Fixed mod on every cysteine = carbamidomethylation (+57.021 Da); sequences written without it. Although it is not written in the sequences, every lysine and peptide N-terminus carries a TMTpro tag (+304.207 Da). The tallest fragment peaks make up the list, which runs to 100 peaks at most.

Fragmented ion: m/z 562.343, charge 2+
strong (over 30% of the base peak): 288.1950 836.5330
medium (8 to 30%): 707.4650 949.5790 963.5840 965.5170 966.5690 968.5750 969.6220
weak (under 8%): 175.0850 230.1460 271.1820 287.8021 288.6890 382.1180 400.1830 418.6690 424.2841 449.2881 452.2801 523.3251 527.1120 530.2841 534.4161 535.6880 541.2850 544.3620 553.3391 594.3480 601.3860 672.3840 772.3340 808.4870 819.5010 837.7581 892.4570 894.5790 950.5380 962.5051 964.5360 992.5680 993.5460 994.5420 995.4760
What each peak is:
271.1820 y2-NH3
288.1950 y2
424.2841 a1
452.2801 b1
523.3251 b2
553.3391 parent-H2O++
594.3480 b3
601.3860 y5
672.3840 y6
707.4650 b4
949.5790 b6
Candidate sequences:
1. FAALELR [99%]
Mods: only the fixed ones
Formula: C46[13C]7H87N11[15N]2O13
Calculated monoisotopic mass: 1122.6722 Da
Explained intensity: 32%
Bonds covered: 6 of 6
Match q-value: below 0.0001
Taxon: Streptomyces formicae
Measured neutral mass: 1122.671 Da
Order not shown by the fragments: none

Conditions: Organism: Streptomyces formicae. Conditions of this sample: material: whole-cell biomass; medium: SFM agar; time: 5 days growth. The protease here was trypsin. The fragmentation method was CID, and the measurements were made on Orbitrap Eclipse.